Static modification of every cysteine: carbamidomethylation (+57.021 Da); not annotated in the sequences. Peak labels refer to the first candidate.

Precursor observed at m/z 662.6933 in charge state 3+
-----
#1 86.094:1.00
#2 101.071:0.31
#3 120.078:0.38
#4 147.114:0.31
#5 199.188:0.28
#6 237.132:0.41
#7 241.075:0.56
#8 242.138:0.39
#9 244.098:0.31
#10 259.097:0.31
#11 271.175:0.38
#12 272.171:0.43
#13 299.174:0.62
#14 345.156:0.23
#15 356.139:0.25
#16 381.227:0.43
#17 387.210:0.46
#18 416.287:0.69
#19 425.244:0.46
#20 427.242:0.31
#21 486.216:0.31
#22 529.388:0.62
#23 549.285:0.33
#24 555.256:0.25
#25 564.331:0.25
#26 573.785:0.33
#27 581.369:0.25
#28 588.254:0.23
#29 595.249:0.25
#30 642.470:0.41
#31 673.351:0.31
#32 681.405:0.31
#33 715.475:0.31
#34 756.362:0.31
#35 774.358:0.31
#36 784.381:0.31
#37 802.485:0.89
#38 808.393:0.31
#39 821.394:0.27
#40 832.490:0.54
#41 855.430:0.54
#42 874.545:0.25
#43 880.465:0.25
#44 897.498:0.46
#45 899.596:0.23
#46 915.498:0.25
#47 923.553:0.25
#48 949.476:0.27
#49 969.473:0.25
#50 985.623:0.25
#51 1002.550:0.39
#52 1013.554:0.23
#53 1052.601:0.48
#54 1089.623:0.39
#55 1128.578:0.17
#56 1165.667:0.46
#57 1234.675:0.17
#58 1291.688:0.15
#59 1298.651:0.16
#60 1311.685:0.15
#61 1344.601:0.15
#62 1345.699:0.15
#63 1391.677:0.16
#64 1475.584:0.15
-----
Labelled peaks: y1 +K (147.114) | y4 +LGV (416.287) | y7 +CLI (802.485) | y9 +EA (1002.550) | b4 (299.174) | b8 (784.381) | b13 (1344.601) | a2 (101.071) | a4 (271.175) | int ACL (345.156) | int LQED (486.216) | L/I immonium (86.094)
Putative IDs:
- AGGILQEDISEACLILGVK | strong, 90%
Modified residues: only the fixed ones
Calculated mass: 1985.0503 Da
Mass error: +3.9 ppm
Share of listed intensity explained: 25%
Backbone bonds with an ion: 7 of 18
Taxon: Homo sapiens
Observed mass: 1985.058 Da

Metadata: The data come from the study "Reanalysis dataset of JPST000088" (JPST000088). Source species: Homo sapiens. Digestion protease: trypsin. Spectrometer: TripleTOF 5600.